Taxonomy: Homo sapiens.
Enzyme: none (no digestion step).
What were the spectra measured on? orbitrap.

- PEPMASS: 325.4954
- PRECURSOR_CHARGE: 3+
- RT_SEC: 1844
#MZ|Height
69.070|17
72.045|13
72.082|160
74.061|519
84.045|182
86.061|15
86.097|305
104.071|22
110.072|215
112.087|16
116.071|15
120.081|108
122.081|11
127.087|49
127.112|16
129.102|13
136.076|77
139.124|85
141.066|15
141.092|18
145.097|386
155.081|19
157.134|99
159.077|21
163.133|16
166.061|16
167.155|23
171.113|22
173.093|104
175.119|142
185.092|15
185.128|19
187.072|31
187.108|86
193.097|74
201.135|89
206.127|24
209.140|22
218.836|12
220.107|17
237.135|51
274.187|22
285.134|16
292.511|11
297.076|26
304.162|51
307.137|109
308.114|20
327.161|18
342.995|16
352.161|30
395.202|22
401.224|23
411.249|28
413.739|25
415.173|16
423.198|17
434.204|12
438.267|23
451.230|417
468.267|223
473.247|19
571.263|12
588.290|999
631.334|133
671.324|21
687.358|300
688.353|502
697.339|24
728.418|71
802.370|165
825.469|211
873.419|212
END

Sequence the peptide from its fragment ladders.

The neutral mass calculated from the precursor m/z 325.4954 and charge 3+ is 973.464 Da.

y ladder as read from the C-terminus, with water plus a proton (19.018) as the base:
y1 175.119: +156.101 = R
y2 304.162: +129.043 = E
y3 451.230: +147.068 = F
y4 588.290: +137.060 = H
y5 687.358: +99.068 = V
y(n) 873.419: +186.061 = a gap that may be W, or A + D, or E + G (this step gives no order)
How far from the last y ion to MH+? 101.05 = T

Reading, N- to C-terminus: T[gap 186.061]VHFER (unresolved stretches are given as masses).

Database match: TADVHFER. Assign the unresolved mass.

186.061 Da is AD, whose residues add up to 186.064.
Total: 973.462 Da calculated, 973.464 Da from the precursor.

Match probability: 99%
Peaks accounted for: 588.290 y4; 74.061 a1; 451.230 y3; 145.097 a2; 687.358 y5; 110.072 immonium H; 873.419 y7; 84.045 immonium E-H2O; 72.082 immonium V; 175.119 y1; 120.081 immonium F; 173.093 b2; 237.135 int(VH); 304.162 y2; 187.072 int(AD); 352.161 int(DVH); 209.140 int(VH-CO); 159.077 int(AD-CO); 155.081 b2-H2O; 423.198 int(ADVH); 285.134 int(HF); 112.087 immonium R-NH3; 571.263 y4-NH3; 434.204 y3-NH3
Probable co-eluting peptide: TAIGYGHVR, 3+, precursor 325.18. Ions: 274.187 y2; 411.249 y3; 468.267 y4; 631.334 y5; 688.353 y6